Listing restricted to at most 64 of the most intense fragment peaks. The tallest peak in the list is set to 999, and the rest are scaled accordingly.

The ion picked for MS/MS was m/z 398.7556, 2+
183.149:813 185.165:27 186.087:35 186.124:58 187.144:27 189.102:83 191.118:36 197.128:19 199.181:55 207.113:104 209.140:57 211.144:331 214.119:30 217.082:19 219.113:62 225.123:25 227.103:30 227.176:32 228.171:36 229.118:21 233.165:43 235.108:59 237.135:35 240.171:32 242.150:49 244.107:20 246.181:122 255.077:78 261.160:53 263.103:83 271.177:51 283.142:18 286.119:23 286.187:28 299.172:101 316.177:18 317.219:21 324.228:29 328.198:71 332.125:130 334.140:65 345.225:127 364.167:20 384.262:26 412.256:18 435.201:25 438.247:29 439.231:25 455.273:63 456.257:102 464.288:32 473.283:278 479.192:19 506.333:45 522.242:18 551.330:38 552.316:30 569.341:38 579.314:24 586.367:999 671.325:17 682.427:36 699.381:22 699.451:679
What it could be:
- PLLQGLR | 95%
Modified residues: none; Monoisotopic mass: 795.4967 Da; Share of listed intensity explained: 68%; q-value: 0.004; Source protein: Methylthioribose-1-phosphate isomerase (mtnA, Q8KBH1); Residues: 201-207; Measured neutral mass: 795.497 Da; Order taken from the database: G5-R7
Fragment annotation: a2 = 183.149; internal QG = 186.087; internal LL-28 = 199.181; b2 = 211.144; internal LL = 227.176; internal LQ = 242.150; y2-17 = 271.177; internal LQG = 299.172; b3 = 324.228; y3-17 = 328.198; y3 = 345.225; internal LLQG = 412.256; y4-18 = 455.273; y4-17 = 456.257; y4 = 473.283; y5-17 = 569.341; y5 = 586.367; y6-17 = 682.427; y6 = 699.451

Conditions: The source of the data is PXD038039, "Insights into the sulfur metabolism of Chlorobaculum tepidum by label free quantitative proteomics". The biological source of the sample is Chlorobaculum tepidum TLS. The digest was prepared with trypsin. The spectra were recorded with HCD fragmentation.